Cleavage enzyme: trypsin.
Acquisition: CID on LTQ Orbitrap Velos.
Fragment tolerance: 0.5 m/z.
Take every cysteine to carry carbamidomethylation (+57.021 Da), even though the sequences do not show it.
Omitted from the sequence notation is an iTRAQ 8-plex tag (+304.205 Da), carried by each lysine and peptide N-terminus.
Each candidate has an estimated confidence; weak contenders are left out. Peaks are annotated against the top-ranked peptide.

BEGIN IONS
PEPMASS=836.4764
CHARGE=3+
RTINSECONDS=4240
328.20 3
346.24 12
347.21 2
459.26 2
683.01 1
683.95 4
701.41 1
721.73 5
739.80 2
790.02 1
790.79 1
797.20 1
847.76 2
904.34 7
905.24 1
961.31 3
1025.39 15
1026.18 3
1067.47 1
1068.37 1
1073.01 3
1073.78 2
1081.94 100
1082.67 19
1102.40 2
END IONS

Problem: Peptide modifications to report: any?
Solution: Negative.

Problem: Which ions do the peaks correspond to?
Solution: 328.20 is y3-H2O, 346.24 is y3, 847.76 is b10++, 904.34 is b11++, 961.31 is b12++, 1025.39 is b13++, 1081.94 is b14++

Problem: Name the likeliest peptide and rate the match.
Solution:
1. AILNDTKLTDINQLPET, probability 99%

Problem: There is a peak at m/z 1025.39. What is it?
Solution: m/z 1025.39: b13++, the first 13 residues (AILNDTKLTDINQ), charge 2+.